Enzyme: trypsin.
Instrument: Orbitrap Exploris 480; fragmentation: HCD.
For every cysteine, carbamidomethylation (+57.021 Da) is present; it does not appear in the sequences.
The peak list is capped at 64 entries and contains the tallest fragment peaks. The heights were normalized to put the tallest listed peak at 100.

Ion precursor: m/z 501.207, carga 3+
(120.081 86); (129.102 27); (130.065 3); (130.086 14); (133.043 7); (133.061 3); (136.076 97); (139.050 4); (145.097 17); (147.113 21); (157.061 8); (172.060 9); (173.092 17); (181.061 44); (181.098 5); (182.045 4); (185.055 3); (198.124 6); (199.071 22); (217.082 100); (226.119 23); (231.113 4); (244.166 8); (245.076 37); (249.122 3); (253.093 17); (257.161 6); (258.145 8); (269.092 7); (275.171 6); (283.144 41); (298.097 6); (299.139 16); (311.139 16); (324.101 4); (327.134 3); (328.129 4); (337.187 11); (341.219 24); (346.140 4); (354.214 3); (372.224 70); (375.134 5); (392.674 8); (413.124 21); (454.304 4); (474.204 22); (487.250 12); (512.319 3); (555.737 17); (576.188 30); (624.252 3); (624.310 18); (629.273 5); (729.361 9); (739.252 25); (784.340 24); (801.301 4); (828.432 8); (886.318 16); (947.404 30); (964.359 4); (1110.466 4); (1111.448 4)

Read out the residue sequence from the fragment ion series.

The precursor appears at m/z 501.207 with charge 3+; its neutral mass is 1500.599 Da.

From the C-terminus, the y series, with water plus one proton (19.018) as its origin:
y1 147.113: +128.095 = K
y2 275.171: +128.058 = Q
y3 372.224: +97.053 = P
y4 487.250: +115.026 = D
y5 624.310: +137.060 = H
y6 784.340: +160.030 = C(+57.02)
y7 947.404: +163.064 = Y
y8 1110.466: +163.062 = Y
The gap from the last y ion to the whole peptide (MH+) is 391.14, which corresponds to residues not identified by this step

Partial sequence: <391.14>YYCHDPQK.

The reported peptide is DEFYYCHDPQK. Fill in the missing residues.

Gap 391.14 -> DEF (391.138)
The peptide's calculated mass is 1500.598 Da.

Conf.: 99%
Identified fragments: a2 at 217.082, imm. Y at 136.076, imm. F at 120.081, y3 at 372.224, internal FY-28 at 283.144, b2 at 245.076, y7 at 947.404, internal YCHD at 576.188, y1-18 at 129.102, y6 at 784.340, internal PQ at 226.119, y7^2 at 474.204, y1 at 147.113, internal CHD at 413.124, y5 at 624.310, y8^2 at 555.737, internal HD at 253.093, internal YY-28 at 299.139, internal FY at 311.139, y1-17 at 130.086, y4 at 487.250, y6^2 at 392.674, y2-17 at 258.145, imm. C(cam) at 133.043, y2-18 at 257.161, internal PQ-28 at 198.124, y2 at 275.171, internal CH at 298.097, y9^2 at 629.273, y8 at 1110.466, internal YC at 324.101, internal YY at 327.134, y3-18 at 354.214